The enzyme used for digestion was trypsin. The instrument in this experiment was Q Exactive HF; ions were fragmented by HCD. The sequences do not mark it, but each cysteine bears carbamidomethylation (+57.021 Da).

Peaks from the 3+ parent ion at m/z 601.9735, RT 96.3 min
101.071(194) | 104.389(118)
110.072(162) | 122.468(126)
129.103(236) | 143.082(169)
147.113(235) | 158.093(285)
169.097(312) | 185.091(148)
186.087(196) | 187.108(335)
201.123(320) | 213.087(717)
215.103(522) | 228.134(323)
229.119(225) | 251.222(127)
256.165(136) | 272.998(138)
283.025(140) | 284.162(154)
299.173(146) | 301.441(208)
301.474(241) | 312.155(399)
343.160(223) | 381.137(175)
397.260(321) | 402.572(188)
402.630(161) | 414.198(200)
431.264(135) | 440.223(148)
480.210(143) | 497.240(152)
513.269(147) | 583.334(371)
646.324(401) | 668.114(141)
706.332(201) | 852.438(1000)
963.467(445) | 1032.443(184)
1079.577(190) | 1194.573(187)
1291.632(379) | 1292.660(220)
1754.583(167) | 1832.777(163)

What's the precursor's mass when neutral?
1802.899 Da, obtained as 3 × (m/z − 1.00728).

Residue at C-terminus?
Lysine (K).

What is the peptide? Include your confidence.
1. VDINAPDVQGPDWHLK (prob. 0.99)

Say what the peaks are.
147.113 (y1); 397.260 (y3); 583.334 (y4); 852.438 (y7); 1079.577 (y9); 1194.573 (y10); 1291.632 (y11); 646.324 (y11^2); 215.103 (b2); 513.269 (b5); 129.103 (y1-H2O); 963.467 (y8-NH3); 187.108 (a2); 299.173 (internal INA); 312.155 (internal PDV); 343.160 (internal DIN); 414.198 (internal DINA); 497.240 (internal PDVQG); 101.071 (Q immonium); 110.072 (H immonium)

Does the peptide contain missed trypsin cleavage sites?
Missed sites: 0.